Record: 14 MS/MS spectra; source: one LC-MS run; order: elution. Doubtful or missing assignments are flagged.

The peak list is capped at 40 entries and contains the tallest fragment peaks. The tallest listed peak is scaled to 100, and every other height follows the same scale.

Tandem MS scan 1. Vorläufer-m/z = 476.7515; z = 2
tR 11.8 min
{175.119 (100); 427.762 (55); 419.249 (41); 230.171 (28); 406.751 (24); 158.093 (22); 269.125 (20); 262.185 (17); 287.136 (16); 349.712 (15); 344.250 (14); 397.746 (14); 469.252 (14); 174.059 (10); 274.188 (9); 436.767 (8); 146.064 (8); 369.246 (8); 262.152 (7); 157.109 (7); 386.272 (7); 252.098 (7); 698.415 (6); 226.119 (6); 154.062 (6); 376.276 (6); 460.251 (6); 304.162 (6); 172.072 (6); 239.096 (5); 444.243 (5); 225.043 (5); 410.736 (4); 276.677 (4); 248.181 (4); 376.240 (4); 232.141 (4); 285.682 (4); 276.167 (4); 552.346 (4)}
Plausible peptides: no reliable match
Precursor neutral mass: 951.488 Da

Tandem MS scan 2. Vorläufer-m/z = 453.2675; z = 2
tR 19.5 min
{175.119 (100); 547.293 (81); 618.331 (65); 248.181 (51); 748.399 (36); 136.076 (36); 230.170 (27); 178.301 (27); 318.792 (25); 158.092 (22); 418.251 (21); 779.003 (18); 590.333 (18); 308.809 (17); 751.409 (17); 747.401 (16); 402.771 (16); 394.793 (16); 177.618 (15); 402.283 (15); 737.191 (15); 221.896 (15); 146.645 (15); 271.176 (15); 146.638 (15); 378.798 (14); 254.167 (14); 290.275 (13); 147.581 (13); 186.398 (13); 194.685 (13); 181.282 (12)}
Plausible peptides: unassigned
Precursor neutral mass: 904.520 Da

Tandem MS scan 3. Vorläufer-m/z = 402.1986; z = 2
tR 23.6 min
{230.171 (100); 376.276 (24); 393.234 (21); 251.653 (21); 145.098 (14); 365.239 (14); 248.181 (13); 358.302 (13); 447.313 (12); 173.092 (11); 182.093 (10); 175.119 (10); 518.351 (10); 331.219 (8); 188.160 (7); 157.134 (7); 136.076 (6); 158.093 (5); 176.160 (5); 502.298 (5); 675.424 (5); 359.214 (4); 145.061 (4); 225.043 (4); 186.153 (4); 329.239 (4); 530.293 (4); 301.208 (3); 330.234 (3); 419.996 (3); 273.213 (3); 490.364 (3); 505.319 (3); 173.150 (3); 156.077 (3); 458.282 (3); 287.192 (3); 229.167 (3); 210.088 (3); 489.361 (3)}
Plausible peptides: unidentified
Precursor neutral mass: 802.383 Da

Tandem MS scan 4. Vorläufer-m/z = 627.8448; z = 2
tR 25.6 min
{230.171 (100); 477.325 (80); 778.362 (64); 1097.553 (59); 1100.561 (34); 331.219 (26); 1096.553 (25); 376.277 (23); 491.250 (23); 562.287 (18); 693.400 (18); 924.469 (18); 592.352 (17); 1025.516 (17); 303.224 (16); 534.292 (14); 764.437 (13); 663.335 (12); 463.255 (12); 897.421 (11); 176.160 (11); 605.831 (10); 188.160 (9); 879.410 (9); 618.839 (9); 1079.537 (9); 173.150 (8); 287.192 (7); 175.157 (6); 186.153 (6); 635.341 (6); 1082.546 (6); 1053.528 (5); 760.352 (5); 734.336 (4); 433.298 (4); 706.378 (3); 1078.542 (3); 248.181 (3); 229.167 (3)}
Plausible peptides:
- [TMT6plex]-GSAAM[Oxidation]DTK[TMT6plex] | possible
Precursor neutral mass: 1253.675 Da
Matched peaks:
ion	m/z
y1+	376.277
y2+	477.325
y3+	592.352
b1+	287.192
b5+	663.335
b6+	778.362
b7+	879.410
b6-H2O+	760.352
a5+	635.341
parent-H2O++	618.839
tag ion	230.171

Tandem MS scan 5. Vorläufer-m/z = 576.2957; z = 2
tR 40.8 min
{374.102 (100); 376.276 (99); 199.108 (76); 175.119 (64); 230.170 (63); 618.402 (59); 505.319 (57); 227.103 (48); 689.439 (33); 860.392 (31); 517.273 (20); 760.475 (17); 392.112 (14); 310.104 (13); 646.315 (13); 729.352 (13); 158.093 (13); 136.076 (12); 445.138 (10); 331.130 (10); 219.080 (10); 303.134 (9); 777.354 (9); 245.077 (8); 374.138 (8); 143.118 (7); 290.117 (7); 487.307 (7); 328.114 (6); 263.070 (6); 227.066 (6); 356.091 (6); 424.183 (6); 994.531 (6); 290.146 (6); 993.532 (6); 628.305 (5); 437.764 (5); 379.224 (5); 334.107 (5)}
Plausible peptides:
- [Acetyl]-M[Oxidation]ADSALEK[TMT6plex] | unlikely
- [Acetyl]-M[Oxidation]ADSAELK[TMT6plex] | unlikely
The order of two neighbouring residues is in doubt.
Precursor neutral mass: 1150.577 Da
Matched peaks for the first candidate:
ion	m/z
y1+	376.276
y2+	505.319
y3+	618.402
y4+	689.439
y2-H2O+	487.307
b4-H2O+	445.138
tag ion	230.170

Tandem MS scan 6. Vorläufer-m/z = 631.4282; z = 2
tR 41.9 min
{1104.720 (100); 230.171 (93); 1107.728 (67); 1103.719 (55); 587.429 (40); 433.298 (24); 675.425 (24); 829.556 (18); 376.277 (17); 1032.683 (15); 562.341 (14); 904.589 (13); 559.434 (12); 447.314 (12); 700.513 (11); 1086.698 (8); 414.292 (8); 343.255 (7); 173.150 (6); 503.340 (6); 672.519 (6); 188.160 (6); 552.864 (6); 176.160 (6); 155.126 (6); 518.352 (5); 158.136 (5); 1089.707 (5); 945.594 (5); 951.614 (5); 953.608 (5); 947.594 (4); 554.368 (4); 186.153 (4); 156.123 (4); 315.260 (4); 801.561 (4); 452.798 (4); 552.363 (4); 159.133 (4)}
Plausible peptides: none found
Precursor neutral mass: 1260.842 Da

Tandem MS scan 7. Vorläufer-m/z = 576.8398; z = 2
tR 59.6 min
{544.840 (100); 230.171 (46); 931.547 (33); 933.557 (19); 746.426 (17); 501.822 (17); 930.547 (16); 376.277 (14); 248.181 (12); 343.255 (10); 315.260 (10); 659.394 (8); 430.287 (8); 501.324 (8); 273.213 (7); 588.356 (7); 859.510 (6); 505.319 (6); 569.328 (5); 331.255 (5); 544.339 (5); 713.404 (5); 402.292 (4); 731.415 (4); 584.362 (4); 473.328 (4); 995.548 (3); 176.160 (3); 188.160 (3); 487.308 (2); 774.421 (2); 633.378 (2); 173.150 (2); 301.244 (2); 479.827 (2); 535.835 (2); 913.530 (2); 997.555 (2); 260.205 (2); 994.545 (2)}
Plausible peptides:
- [TMT6plex]-IGTSSFRR | unlikely
Precursor neutral mass: 1151.665 Da
Matched peaks:
ion	m/z
b1+	343.255
b3+	501.324
b4+	588.356
a1+	315.260
a3+	473.328
tag ion	230.171

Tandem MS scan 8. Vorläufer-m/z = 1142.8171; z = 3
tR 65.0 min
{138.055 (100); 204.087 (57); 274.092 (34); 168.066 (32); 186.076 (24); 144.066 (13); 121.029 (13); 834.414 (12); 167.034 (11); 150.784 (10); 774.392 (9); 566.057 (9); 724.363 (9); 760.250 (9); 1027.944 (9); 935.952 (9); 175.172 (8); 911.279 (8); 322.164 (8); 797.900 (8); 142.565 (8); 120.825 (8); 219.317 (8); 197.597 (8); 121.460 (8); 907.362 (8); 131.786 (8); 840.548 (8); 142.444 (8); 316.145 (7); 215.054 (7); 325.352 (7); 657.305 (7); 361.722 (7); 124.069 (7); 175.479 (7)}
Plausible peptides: unidentified
Precursor neutral mass: 3425.429 Da

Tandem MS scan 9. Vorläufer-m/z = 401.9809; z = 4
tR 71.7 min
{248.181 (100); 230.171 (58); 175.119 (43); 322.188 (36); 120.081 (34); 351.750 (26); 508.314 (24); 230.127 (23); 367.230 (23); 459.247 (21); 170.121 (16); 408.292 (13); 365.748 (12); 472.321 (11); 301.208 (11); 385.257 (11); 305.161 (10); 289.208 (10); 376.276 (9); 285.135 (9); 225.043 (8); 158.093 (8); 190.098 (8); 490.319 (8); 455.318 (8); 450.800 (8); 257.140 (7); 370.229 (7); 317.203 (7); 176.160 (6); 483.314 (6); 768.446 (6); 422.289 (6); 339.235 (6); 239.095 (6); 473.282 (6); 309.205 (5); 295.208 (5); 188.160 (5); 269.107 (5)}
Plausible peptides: unidentified
Precursor neutral mass: 1603.894 Da

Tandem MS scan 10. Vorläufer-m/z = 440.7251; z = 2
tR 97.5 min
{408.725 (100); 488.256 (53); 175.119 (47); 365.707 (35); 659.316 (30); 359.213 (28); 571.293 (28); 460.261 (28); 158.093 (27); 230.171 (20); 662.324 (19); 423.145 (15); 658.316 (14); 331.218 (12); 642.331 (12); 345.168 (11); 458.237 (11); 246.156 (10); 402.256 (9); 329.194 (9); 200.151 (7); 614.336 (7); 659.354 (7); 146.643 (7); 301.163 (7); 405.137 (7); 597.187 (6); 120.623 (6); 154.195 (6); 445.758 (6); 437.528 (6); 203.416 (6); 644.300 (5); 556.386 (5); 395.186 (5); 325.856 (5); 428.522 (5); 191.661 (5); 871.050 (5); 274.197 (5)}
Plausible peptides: no reliable match
Precursor neutral mass: 879.436 Da

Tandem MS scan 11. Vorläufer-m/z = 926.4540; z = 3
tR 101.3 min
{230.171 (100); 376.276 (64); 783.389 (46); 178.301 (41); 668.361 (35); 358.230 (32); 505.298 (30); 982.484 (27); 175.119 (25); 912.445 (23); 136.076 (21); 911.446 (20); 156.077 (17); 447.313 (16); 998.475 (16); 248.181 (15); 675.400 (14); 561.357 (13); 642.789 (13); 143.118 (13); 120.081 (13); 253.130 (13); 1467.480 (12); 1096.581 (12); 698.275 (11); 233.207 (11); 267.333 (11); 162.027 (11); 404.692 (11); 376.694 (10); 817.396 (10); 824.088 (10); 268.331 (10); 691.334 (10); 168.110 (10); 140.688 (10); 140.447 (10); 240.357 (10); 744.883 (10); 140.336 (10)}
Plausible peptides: unassigned
Precursor neutral mass: 2776.340 Da

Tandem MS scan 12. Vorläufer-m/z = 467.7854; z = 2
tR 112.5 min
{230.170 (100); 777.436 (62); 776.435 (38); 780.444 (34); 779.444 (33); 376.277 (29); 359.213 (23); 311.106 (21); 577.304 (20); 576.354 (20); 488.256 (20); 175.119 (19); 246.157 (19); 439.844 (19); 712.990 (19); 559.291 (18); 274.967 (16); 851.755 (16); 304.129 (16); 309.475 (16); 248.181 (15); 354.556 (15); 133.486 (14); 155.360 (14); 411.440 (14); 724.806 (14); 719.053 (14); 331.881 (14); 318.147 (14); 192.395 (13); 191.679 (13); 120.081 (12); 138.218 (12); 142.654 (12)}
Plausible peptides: none found
Precursor neutral mass: 933.556 Da

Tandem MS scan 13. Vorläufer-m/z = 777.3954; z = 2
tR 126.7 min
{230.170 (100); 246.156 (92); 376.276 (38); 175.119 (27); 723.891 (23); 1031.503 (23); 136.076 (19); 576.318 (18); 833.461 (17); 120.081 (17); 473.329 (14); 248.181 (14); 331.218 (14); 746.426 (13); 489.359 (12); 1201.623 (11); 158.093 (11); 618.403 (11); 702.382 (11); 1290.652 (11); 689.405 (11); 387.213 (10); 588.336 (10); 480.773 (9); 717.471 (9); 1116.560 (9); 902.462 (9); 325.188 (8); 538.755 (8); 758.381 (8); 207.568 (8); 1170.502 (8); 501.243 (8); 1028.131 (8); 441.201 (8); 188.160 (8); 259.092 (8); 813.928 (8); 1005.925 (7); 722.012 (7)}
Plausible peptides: unknown
Precursor neutral mass: 1552.776 Da

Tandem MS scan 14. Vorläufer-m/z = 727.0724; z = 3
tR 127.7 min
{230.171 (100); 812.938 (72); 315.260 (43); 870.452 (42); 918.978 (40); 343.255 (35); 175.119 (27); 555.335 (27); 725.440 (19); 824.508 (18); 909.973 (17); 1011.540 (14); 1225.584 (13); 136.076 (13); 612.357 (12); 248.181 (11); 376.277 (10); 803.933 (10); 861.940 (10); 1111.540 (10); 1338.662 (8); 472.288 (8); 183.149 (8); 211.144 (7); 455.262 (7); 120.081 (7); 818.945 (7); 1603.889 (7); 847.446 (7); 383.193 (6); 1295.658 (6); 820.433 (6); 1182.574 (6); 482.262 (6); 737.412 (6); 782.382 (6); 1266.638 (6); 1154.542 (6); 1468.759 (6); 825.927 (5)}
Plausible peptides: no confident match
Precursor neutral mass: 2178.195 Da

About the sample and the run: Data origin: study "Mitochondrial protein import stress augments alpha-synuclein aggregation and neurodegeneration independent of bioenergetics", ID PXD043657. The material is from Mus musculus. The sample: material: spinal cord, Triton X-100 insoluble fraction; extract: 0.5% Triton X-100 insoluble fraction. Protease used: trypsin. Instrument of acquisition: Orbitrap Fusion Lumos.